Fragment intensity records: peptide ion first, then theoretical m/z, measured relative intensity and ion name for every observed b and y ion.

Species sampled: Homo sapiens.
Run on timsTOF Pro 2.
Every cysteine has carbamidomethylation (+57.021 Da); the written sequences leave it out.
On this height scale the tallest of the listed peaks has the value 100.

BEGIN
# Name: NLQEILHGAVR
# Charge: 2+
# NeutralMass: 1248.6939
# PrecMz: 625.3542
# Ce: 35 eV
| m/z (Th) | Relative intensity % | Ion |
| ---: | ---: | ---: |
| 345.224 | 16 | y3 |
| 356.193 | 28 | b3 |
| 402.246 | 27 | y4 |
| 485.235 | 14 | b4 |
| 539.305 | 51 | y5 |
| 598.320 | 24 | b5 |
| 652.389 | 100 | y6 |
| 711.404 | 11 | b6 |
| 765.473 | 22 | y7 |
| 848.462 | 3 | b7 |
| 894.516 | 13 | y8 |
| 1022.574 | 41 | y9 |
| 1135.658 | 7 | y10 |
END

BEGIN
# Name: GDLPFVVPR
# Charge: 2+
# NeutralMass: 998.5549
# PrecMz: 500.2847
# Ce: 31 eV
| m/z (Th) | Relative intensity % | Ion |
| ---: | ---: | ---: |
| 272.172 | 46 | y2 |
| 371.240 | 50 | y3 |
| 383.193 | 42 | b4 |
| 470.309 | 100 | y4 |
| 617.377 | 72 | y5 |
| 714.430 | 70 | y6 |
| 827.514 | 59 | y7 |
END

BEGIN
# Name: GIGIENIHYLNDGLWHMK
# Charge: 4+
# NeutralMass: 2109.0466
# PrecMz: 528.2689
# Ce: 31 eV
| m/z (Th) | Relative intensity % | Ion |
| ---: | ---: | ---: |
| 415.212 | 76 | y3 |
| 443.716 | 36 | y7 2+ |
| 470.261 | 39 | b5 |
| 499.259 | 31 | b9 2+ |
| 601.292 | 15 | y4 |
| 638.811 | 38 | y10 2+ |
| 714.376 | 30 | y5 |
| 763.882 | 24 | y12 2+ |
| 771.397 | 25 | y6 |
| 820.904 | 14 | y13 2+ |
| 885.425 | 57 | y14 2+ |
| 886.424 | 49 | y7 |
| 1000.467 | 100 | y8 |
| 1113.551 | 20 | y9 |
| 1276.614 | 9 | y10 |
END

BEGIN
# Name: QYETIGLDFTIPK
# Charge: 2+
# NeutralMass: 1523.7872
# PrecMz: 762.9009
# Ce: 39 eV
| m/z (Th) | Relative intensity % | Ion |
| ---: | ---: | ---: |
| 292.129 | 86 | b2 |
| 605.366 | 18 | y5 |
| 720.393 | 43 | y6 |
| 890.498 | 100 | y8 |
| 920.436 | 50 | b8 |
| 1104.630 | 41 | y10 |
| 1233.672 | 32 | y11 |
END

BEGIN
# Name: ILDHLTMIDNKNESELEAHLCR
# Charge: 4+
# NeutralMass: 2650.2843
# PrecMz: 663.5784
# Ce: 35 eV
| m/z (Th) | Relative intensity % | Ion |
| ---: | ---: | ---: |
| 585.293 | 44 | y4 |
| 592.345 | 72 | b5 |
| 622.290 | 68 | y10 2+ |
| 656.330 | 28 | y5 |
| 679.312 | 100 | y11 2+ |
| 824.433 | 7 | b7 |
| 877.425 | 52 | b15 2+ |
| 1114.531 | 56 | y9 |
END

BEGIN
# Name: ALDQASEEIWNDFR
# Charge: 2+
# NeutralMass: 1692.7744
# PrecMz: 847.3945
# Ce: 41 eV
| m/z (Th) | Relative intensity % | Ion |
| ---: | ---: | ---: |
| 300.155 | 36 | b3 |
| 322.187 | 48 | y2 |
| 428.214 | 36 | b4 |
| 437.214 | 22 | y3 |
| 499.251 | 36 | b5 |
| 551.257 | 79 | y4 |
| 586.283 | 40 | b6 |
| 715.326 | 49 | b7 |
| 737.337 | 100 | y5 |
| 844.368 | 22 | b8 |
| 850.421 | 63 | y6 |
| 957.452 | 46 | b9 |
| 979.463 | 71 | y7 |
| 1108.506 | 72 | y8 |
| 1143.532 | 27 | b10 |
| 1195.538 | 42 | y9 |
| 1257.575 | 43 | b11 |
| 1266.575 | 20 | y10 |
| 1372.602 | 28 | b12 |
| 1394.634 | 35 | y11 |
| 1509.661 | 10 | y12 |
END

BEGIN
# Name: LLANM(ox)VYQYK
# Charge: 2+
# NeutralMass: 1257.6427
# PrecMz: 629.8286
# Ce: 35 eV
| m/z (Th) | Relative intensity % | Ion |
| ---: | ---: | ---: |
| 559.291 | 34 | b5 |
| 601.298 | 31 | y4 |
| 658.359 | 49 | b6 |
| 700.366 | 100 | y5 |
| 821.423 | 33 | b7 |
| 847.402 | 49 | y6 |
| 961.445 | 38 | y7 |
| 1032.482 | 58 | y8 |
| 1145.566 | 24 | y9 |
END

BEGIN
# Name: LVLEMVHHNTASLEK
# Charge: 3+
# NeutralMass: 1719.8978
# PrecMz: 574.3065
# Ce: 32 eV
| m/z (Th) | Relative intensity % | Ion |
| ---: | ---: | ---: |
| 389.239 | 23 | y3 |
| 450.233 | 56 | y8 2+ |
| 476.271 | 24 | y4 |
| 518.762 | 92 | y9 2+ |
| 537.282 | 50 | b9 2+ |
| 547.309 | 27 | y5 |
| 568.296 | 54 | y10 2+ |
| 633.817 | 40 | y11 2+ |
| 648.356 | 29 | y6 |
| 698.338 | 46 | y12 2+ |
| 754.880 | 100 | y13 2+ |
| 762.399 | 37 | y7 |
| 804.414 | 45 | y14 2+ |
| 899.458 | 11 | y8 |
| 1036.517 | 30 | y9 |
| 1266.626 | 5 | y11 |
END

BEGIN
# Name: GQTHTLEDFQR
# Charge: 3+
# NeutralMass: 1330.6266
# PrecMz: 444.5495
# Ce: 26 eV
| m/z (Th) | Relative intensity % | Ion |
| ---: | ---: | ---: |
| 303.178 | 92 | y2 |
| 450.246 | 73 | y3 |
| 523.257 | 80 | y8 2+ |
| 565.273 | 66 | y4 |
| 573.781 | 100 | y9 2+ |
| 637.810 | 65 | y10 2+ |
| 638.326 | 41 | b6 |
| 694.315 | 82 | y5 |
| 807.400 | 19 | y6 |
| 882.395 | 9 | b8 |
| 908.447 | 66 | y7 |
END

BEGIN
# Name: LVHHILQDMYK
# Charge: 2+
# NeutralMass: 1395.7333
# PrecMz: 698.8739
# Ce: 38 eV
| m/z (Th) | Relative intensity % | Ion |
| ---: | ---: | ---: |
| 310.176 | 92 | y2 |
| 350.219 | 77 | b3 |
| 441.217 | 45 | y3 |
| 487.278 | 89 | b4 |
| 556.244 | 37 | y4 |
| 600.362 | 94 | b5 |
| 684.302 | 73 | y5 |
| 713.446 | 95 | b6 |
| 797.386 | 75 | y6 |
| 910.470 | 94 | y7 |
| 956.531 | 75 | b8 |
| 1047.529 | 100 | y8 |
| 1087.572 | 48 | b9 |
| 1184.588 | 95 | y9 |
END